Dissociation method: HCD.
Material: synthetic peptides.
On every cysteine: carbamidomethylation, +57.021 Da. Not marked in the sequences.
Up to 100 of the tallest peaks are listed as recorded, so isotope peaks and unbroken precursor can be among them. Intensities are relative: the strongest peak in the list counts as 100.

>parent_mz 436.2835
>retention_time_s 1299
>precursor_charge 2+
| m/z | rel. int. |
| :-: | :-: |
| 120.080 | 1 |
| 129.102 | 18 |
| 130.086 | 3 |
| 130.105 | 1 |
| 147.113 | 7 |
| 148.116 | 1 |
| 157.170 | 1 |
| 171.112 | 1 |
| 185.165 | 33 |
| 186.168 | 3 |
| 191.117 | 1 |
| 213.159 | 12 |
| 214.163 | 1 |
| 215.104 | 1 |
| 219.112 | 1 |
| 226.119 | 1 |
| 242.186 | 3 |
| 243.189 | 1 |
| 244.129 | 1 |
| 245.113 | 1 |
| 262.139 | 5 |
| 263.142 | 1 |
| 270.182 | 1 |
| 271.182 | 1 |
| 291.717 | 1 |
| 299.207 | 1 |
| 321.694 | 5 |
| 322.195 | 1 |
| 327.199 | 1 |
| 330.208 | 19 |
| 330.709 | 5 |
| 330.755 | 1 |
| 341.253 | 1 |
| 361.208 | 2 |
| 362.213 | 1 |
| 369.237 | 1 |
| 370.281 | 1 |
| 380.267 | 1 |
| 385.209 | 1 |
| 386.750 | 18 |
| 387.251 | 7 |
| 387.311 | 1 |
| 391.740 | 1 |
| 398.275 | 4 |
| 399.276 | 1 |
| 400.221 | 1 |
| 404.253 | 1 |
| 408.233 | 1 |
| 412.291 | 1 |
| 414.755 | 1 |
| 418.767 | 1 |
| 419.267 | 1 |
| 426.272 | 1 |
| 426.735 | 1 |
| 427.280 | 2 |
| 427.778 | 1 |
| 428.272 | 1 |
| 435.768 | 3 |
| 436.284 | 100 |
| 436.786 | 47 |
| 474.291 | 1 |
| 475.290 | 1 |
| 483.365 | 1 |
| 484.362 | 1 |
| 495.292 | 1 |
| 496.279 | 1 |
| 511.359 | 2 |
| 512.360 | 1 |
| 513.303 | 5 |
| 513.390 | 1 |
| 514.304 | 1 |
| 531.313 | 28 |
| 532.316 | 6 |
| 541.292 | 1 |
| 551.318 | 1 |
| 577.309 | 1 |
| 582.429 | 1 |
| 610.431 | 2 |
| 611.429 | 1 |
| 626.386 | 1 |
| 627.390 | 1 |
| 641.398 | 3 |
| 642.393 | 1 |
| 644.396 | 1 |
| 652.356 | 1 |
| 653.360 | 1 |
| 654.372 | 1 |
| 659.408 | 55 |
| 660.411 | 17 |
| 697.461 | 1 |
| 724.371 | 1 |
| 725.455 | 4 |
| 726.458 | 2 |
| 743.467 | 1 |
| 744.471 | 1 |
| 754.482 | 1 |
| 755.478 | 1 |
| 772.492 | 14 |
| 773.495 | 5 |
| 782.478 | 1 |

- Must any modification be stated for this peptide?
  No modification to report.

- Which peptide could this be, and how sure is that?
    VLKGLVDK, probability 0.99

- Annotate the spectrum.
  147.11 y1, 262.14 y2, 361.21 y3, 474.29 y4, 531.31 y5, 659.41 y6, 330.21 y6²⁺, 772.49 y7, 386.75 y7²⁺, 213.16 b2, 341.25 b3, 398.28 b4, 511.36 b5, 610.43 b6, 725.46 b7, 129.10 y1-H2O, 130.09 y1-NH3, 244.13 y2-H2O, 245.11 y2-NH3, 513.30 y5-H2O, 641.40 y6-H2O, 321.69 y6-NH3²⁺, 754.48 y7-H2O, 380.27 b4-H2O, 185.17 a2, 370.28 a4, 483.37 a5, 582.43 a6, 697.46 a7, 427.28 parent-H2O²⁺, 436.28 parent²⁺, 171.11 internal GL, 215.10 internal VD, 242.19 internal LK, 270.18 internal GLV, 299.21 internal LKG, 385.21 internal GLVD, 412.29 internal LKGL, 130.11 y1-H2O+i, 148.12 y1+i, 186.17 a2+i, 214.16 b2+i, 243.19 internal LK+i, 263.14 y2+i, 271.18 internal GLV+i, 322.20 y6-NH3²⁺+i, 330.71 y6²⁺+i, 362.21 y3+i, 387.25 y7²⁺+i, 399.28 b4+i, 427.78 parent-H2O²⁺+i, 436.79 parent²⁺+i, 475.29 y4+i, 512.36 b5+i, 514.30 y5-H2O+i, 532.32 y5+i, 660.41 y6+i, 726.46 b7+i, 773.50 y7+i

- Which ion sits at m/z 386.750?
  The ion y7²⁺ accounts for m/z 386.750: the last 7 residues (LKGLVDK), charge 2+.

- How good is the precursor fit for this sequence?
  Error -1.6 ppm vs. calculated m/z 436.2842.

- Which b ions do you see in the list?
  b2, b3, b4, b5, b6 and b7.

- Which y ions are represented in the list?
  y1, y2, y3, y4, y5, y6 and y7.